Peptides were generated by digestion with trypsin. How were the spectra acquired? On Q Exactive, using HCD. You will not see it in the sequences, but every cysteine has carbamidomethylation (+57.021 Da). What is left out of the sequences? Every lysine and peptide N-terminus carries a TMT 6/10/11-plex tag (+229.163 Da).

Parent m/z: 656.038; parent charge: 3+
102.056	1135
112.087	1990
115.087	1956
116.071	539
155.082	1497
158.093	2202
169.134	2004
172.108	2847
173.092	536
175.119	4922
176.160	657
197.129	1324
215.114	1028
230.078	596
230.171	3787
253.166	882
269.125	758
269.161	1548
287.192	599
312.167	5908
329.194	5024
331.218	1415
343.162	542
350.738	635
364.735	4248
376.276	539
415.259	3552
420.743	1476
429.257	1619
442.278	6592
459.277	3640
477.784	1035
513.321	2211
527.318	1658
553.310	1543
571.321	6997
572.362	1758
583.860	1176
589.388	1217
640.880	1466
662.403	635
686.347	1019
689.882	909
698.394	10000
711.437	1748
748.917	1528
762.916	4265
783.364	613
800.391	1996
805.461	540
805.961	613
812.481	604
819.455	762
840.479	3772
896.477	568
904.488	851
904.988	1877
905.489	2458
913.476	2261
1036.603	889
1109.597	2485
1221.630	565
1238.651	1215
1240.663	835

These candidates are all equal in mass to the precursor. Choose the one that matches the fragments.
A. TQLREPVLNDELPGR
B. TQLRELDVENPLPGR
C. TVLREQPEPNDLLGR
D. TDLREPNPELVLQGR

A (TQLREPVLNDELPGR).

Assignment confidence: 0.99
Identified fragments: 698.394 is b10++ | 571.321 is y5 | 442.278 is y4 | 312.167 is y3-NH3 | 329.194 is y3 | 175.119 is y1 | 762.916 is b11++ | 364.735 is b4++ | 230.171 is tag ion | 840.479 is b5-NH3 | 459.277 is b2 | 1109.597 is y10 | 913.476 is y8 | 158.093 is y1-NH3 | 169.134 is internal PV-CO | 800.391 is y7 | 112.087 is imm R-NH3 | 572.362 is b3 | 711.437 is b4-NH3 | 527.318 is b7++ | 429.257 is b5++ | 553.310 is y5-H2O | 155.082 is internal PG | 420.743 is b5-NH3++ | 640.880 is b9++ | 331.218 is b1 | 197.129 is internal PV | 1238.651 is y11 | 583.860 is b8++ | 102.056 is imm E | 477.784 is b6++ | 215.114 is y2-NH3 | 686.347 is y6 | 689.882 is b10-NH3++ | 1036.603 is b7-NH3 | 819.455 is b12++ | 783.364 is y7-NH3 | 230.078 is internal ND | 343.162 is internal LND